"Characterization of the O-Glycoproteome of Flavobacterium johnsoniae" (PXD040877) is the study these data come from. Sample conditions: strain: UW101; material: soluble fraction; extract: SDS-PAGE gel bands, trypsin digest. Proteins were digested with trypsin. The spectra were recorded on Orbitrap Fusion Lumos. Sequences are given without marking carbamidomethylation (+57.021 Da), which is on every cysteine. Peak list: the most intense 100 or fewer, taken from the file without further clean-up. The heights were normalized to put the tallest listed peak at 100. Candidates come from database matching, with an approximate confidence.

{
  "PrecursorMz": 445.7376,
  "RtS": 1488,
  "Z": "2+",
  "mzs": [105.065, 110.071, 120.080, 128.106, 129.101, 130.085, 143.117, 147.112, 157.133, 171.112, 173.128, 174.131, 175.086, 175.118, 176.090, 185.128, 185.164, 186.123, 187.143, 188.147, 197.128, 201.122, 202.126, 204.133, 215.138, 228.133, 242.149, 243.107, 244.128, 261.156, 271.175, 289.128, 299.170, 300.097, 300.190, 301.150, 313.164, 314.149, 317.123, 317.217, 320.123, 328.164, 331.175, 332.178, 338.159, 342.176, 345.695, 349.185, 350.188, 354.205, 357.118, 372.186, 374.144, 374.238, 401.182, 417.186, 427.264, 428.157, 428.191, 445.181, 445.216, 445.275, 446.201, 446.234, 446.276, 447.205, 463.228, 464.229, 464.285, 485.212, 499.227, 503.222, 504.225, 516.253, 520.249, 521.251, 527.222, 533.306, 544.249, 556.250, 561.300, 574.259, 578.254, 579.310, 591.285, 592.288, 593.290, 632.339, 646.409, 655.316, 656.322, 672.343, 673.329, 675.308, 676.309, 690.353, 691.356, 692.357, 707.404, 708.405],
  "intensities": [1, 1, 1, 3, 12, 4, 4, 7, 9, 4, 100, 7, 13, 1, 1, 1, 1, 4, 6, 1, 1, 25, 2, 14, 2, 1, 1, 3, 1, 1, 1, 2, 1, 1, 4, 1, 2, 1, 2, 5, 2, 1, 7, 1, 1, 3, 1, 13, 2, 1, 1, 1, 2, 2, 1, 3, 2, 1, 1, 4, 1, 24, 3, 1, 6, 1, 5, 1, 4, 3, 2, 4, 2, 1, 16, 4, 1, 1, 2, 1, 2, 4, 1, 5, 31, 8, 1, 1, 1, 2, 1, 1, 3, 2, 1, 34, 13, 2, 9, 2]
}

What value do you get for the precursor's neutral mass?
The neutral mass is 889.461 Da, from (m/z − 1.00728) × 2.

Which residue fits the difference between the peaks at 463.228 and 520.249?
They sit 57.021 apart, and that matches glycine (G) (residue mass 57.021).

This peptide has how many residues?
It has 8 residues.

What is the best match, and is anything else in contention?
* SIVAGNW[Oxidation]K, probability 0.90

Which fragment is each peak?
147.112 = y1; 349.185 = y2; 463.228 = y3; 520.249 = y4; 591.285 = y5; 690.353 = y6; 201.122 = b2; 300.190 = b3; 129.101 = y1-H2O; 130.085 = y1-NH3; 331.175 = y2-H2O; 445.216 = y3-H2O; 503.222 = y4-NH3; 574.259 = y5-NH3; 673.329 = y6-NH3; 173.128 = a2; 143.117 = internal VA-CO; 171.112 = internal VA; 228.133 = internal VAG; 243.107 = internal AGN; 289.128 = internal NW[Oxidation]-CO; 317.123 = internal NW[Oxidation]; 342.176 = internal VAGN; 374.144 = internal GNW[Oxidation]; 445.181 = internal AGNW[Oxidation]; 174.131 = a2 isotope; 202.126 = b2 isotope; 332.178 = y2-H2O isotope; 350.188 = y2 isotope; 464.229 = y3 isotope; 504.225 = y4-NH3 isotope; 521.251 = y4 isotope; 592.288 = y5 isotope; 593.290 = y5 2nd isotope; 691.356 = y6 isotope; 692.357 = y6 2nd isotope